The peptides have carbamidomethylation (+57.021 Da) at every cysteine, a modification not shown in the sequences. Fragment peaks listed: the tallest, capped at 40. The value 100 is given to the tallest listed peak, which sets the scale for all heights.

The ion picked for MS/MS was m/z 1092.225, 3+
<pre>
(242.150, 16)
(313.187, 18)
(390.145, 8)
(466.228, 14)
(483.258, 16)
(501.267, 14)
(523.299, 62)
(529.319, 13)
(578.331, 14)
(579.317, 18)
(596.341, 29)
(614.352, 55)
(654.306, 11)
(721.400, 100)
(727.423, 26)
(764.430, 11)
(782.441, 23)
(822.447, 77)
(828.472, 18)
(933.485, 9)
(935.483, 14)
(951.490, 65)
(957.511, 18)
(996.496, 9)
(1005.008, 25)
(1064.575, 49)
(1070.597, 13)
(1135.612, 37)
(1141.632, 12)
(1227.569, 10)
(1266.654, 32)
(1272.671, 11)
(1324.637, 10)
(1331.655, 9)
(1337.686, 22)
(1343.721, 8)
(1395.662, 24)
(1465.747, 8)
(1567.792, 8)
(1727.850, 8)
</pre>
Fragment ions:
y5: 523.299
y7: 721.400
y8: 822.447
y9: 951.490
y10: 1064.575
y11: 1135.612
y12: 1266.654
y13: 1337.686
y14: 1465.747
b2: 242.150
b3: 313.187
b5: 501.267
b6: 614.352
b8: 782.441
y9-18: 933.485
b5-18: 483.258
b6-18: 596.341
b8-18: 764.430
internal CTQ: 390.145
internal PLENAE: 654.306
Ranked matches:
- QLASTLPAPLENAELCTQAMALETPTPGPPR, 90%
PTMs: only the fixed ones; Explained intensity: 70%; Backbone bonds with an ion: 14 of 30; Protein match: Ras and Rab interactor 3 (RIN3, Q8TB24); Protein positions: 469-499; Protein's organism: Homo sapiens; Observed mass: 3273.653 Da

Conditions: The biological material was derived from Homo sapiens. Sample details: extract: whole proteome; method: triplex SILAC (light/medium/heavy), basic reversed-phase fractionation, Q Exactive; silac mix: light DMSO, medium lenalidomide 1 uM, heavy lenalidomide 10 uM; fraction: 11. The digestion used trypsin. Precursors were fragmented using HCD.